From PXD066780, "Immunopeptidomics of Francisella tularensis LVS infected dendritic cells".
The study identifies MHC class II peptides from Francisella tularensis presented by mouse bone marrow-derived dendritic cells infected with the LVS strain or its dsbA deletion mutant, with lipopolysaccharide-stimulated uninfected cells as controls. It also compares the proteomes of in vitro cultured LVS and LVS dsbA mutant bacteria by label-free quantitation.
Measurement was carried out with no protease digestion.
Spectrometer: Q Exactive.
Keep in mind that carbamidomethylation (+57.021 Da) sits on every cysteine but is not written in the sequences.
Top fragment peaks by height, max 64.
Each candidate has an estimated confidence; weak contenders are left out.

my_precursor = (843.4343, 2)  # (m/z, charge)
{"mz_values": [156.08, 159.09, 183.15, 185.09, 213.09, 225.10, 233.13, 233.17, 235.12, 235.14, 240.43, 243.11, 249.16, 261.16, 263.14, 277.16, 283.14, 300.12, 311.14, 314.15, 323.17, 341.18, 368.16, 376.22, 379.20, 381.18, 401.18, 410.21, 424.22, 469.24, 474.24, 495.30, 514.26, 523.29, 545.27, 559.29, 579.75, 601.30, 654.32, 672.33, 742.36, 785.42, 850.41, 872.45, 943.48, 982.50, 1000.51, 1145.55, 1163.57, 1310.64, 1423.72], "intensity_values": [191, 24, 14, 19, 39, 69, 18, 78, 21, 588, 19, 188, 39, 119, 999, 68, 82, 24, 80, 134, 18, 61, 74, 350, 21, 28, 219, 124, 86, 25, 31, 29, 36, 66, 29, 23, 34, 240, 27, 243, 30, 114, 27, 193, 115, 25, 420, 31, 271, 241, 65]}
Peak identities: 156.08 -> y1, 225.10 -> y2-18, 233.17 -> internal IF-28, 235.14 -> a2, 243.11 -> y2, 249.16 -> internal YI-28, 261.16 -> internal IF, 263.14 -> b2, 277.16 -> internal YI, 283.14 -> internal FY-28, 311.14 -> internal FY, 314.15 -> y3, 368.16 -> internal FYG, 376.22 -> b3, 401.18 -> y4, 424.22 -> internal YIF, 495.30 -> a4, 514.26 -> y5, 523.29 -> b4, 601.30 -> y6, 654.32 -> y7-18, 672.33 -> y7, 785.42 -> y8, 872.45 -> y9, 943.48 -> y10, 982.50 -> y11-18, 1000.51 -> y11, 1145.55 -> y12-18, 1163.57 -> y12, 1310.64 -> y13, 1423.72 -> y14
Sequence: VYIFYGASIASLSASH
Match confidence: 0.99
Modifications: none
Chemical formula: C79H116N18O23
Theoretical neutral mass: 1684.8461 Da
Matched intensity: 90%